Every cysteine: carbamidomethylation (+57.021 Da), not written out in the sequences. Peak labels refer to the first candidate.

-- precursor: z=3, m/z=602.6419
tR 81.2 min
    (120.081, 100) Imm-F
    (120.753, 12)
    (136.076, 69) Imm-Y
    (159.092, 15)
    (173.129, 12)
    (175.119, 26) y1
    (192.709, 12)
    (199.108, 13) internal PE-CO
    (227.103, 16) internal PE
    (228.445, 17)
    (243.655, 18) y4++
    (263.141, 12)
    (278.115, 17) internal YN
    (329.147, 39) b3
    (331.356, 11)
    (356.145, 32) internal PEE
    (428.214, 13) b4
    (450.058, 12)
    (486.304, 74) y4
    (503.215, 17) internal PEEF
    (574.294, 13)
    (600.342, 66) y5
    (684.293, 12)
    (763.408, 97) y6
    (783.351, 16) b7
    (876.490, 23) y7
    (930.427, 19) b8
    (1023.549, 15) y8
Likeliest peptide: VNDVPEEFLYNPLTR [secure, 99%]
Monoisotopic mass: 1804.8996 Da; Precursor error: +2.4 ppm; Species: Rattus norvegicus

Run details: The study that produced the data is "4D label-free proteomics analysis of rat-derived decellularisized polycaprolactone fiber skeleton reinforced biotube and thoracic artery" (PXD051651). Sample species: Rattus norvegicus. The study profiles the proteins in two decellularized rat-derived scaffolds to judge their capacity to induce vascular regeneration as vascular grafts. It compares a decellularized polycaprolactone fiber skeleton reinforced biotube with decellularized thoracic artery using label-free proteomics. Sample conditions: material: decellularized polycaprolactone fiber reinforced biotube. The proteins had been digested by trypsin. Measured on Orbitrap Fusion (HCD).